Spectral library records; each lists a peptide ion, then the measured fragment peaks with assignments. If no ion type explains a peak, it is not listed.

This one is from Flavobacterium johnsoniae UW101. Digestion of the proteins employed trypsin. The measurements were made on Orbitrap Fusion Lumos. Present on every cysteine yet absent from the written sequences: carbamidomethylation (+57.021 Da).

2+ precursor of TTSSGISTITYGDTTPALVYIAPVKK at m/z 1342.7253
(197.128, 8) internal PV
(268.165, 7) internal APV
(275.207, 26) y2
(282.181, 7) internal PAL
(325.223, 24) internal PVK
(345.176, 15) internal SSGI
(381.249, 14) internal PALV
(396.260, 13) internal APVK
(403.218, 7) internal STIT
(416.177, 26) b5-H2O
(434.188, 14) b5
(471.329, 95) y4
(519.277, 25) a6
(529.261, 29) b6-H2O
(542.366, 76) y5
(544.312, 16) internal PALVY
(547.272, 25) b6
(616.293, 9) b7-H2O
(634.306, 9) b7
(655.450, 27) y6
(657.396, 13) internal PALVYI
(717.342, 18) b8-H2O
(818.513, 74) y7
(830.425, 19) b9-H2O
(917.582, 27) y8
(931.473, 9) b10-H2O
(1030.664, 14) y9
(1198.755, 100) y11
(1299.801, 25) y12
(1400.851, 50) y13
(1515.875, 25) y14
(1572.898, 98) y15
(1735.961, 51) y16
(1837.009, 88) y17
(1950.093, 16) y18
Reliability: firm, 99%